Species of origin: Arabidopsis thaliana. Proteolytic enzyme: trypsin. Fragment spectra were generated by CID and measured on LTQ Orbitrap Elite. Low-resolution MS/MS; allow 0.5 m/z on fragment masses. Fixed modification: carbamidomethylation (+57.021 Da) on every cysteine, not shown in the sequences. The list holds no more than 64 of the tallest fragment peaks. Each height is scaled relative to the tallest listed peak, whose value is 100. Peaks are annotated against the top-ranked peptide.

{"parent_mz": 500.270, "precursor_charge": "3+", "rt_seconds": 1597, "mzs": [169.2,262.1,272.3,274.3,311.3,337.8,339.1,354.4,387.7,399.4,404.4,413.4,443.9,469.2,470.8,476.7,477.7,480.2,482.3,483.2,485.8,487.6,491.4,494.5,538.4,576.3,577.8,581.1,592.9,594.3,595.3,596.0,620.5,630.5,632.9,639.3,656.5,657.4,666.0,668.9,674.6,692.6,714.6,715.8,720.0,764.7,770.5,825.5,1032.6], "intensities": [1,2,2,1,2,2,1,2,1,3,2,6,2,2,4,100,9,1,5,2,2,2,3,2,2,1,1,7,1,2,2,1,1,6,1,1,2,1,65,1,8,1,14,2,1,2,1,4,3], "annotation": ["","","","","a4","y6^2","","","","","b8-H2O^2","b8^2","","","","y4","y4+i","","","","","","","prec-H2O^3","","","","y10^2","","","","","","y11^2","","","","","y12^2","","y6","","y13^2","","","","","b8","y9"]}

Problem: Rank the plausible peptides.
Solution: APAVKPTCPTDTLK
Confidence: near certain

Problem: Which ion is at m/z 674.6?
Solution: m/z 674.6 is labelled y6, which refers to the last 6 residues (PTDTLK), charge 1+.

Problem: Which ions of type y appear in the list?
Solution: y4, y6, y9, y10, y11, y12 and y13.